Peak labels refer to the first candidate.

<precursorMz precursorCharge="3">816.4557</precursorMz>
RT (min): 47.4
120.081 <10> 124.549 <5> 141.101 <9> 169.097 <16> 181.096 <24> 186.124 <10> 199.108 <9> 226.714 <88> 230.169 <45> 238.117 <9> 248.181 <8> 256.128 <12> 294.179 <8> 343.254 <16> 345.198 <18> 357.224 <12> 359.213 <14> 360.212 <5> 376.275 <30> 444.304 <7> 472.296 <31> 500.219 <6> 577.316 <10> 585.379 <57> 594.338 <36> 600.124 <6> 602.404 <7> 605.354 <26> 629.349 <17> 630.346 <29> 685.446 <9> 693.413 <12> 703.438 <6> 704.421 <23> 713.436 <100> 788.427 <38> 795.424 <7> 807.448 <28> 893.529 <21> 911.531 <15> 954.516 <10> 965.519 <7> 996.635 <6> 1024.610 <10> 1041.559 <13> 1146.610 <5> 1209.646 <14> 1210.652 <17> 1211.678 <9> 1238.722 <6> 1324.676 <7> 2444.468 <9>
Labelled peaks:
ion	m/z
y1+	376.275
y2+	594.338
y3+	693.413
y4+	807.448
y5+	954.516
y6+	1041.559
y8+	1209.646
y9+	1324.676
b1+	359.213
b2+	472.296
b3+	585.379
b4+	713.436
b6+	911.531
b7+	1024.610
b9+	1238.722
y2-NH3+	577.316
b6-H2O+	893.529
a2+	444.304
a4+	685.446
a7+	996.635
int. PA-CO	141.101
int. PA	169.097
int. PT-H2O	181.096
int. PT	199.108
int. PAS-H2O	238.117
int. PAS	256.128
imm(F)	120.081
tag ion	230.169
b1+ isotope	360.212
y8+ isotope	1210.652
Call: (+229.16)-EIIQPTIVDPASFNVW(+31.99)K(+229.16)
Confidence: 90%
Elemental formula: C108[13C]8H181N23[15N]2O32
Calculated mass: 2446.3514 Da
Bond coverage: 14 of 16
Precursor neutral mass: 2446.345 Da
Residues whose order the peaks leave open: P5-T6, P10-A11

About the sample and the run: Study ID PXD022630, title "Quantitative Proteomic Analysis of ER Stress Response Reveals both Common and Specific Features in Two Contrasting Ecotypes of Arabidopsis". Sample from Arabidopsis thaliana. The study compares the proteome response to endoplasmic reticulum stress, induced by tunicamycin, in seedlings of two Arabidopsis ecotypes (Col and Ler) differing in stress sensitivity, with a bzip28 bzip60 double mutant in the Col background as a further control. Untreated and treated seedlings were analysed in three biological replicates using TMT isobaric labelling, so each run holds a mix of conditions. The sample: material: whole seedlings. Protein cleavage by trypsin. Acquisition: HCD on Q Exactive.